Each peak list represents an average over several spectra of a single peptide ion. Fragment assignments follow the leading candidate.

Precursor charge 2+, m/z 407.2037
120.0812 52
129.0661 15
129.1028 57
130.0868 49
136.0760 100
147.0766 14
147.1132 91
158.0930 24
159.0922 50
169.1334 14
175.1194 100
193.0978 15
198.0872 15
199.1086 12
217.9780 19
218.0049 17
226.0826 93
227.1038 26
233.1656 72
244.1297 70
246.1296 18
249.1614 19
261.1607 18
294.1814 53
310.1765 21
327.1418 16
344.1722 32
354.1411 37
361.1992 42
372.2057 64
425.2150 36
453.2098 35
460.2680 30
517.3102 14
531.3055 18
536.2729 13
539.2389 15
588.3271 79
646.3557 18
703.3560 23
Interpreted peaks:
mz,ion
175.12,y1+
361.20,y2+
460.27,y3+
531.31,y4+
588.33,y5+
226.08,b2+
354.14,b4+
453.21,b5+
158.09,y1-NH3+
344.17,y2-NH3+
198.09,a2+
425.22,a5+
159.09,W immonium
Ranking:
1. Q[Gln->pyro-Glu]NGAVWR - 99%
PTMs: cyclisation to pyroglutamate on Q1 | Theoretical neutral mass: 812.3929 Da | Explained intensity: 39% | Bond coverage: 5 of 6 | Protein: Endolytic peptidoglycan transglycosylase RlpA (rlpA, P10100) | Organism: Escherichia coli

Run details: The biological material was derived from Escherichia coli. MS2 fragmentation method: HCD.